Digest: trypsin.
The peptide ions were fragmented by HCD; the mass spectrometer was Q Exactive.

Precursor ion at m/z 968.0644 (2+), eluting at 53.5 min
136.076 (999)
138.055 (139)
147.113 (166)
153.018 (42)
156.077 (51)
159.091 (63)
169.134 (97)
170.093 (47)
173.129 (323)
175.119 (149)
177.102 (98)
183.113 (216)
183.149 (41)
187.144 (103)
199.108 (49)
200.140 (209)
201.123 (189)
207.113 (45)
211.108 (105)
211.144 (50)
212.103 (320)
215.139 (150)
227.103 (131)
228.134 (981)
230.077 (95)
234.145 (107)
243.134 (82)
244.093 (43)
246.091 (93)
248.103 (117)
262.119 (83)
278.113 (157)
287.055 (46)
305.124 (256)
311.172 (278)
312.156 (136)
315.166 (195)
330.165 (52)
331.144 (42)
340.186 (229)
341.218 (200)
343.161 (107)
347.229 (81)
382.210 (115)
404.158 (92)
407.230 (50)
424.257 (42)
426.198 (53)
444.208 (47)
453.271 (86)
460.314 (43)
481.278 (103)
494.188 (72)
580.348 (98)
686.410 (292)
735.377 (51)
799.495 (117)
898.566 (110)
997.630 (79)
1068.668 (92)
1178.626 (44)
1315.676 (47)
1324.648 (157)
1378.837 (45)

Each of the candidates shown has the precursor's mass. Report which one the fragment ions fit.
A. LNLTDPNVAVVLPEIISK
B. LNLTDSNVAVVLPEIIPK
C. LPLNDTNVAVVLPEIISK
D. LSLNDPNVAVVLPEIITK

Candidate A, LNLTDPNVAVVLPEIISK.

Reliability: 0.99
Fragment ions: 147.11 y1+ | 200.14 a2+ | 211.11 b2-NH3+ | 228.13 b2+ | 234.15 y2+ | 311.17 internal PNV | 312.16 internal LTD-H2O | 330.17 internal LTD | 340.19 internal LPE | 341.22 b3+ | 347.23 y3+ | 382.21 internal PNVA | 424.26 b4-H2O+ | 426.20 internal DPNV | 444.21 internal NLTD | 453.27 internal LPEI | 460.31 y4+ | 481.28 internal PNVAV | 580.35 internal PNVAVV | 686.41 y6+ | 799.50 y7+ | 898.57 y8+ | 997.63 y9+ | 1068.67 y10+ | 1378.84 y13+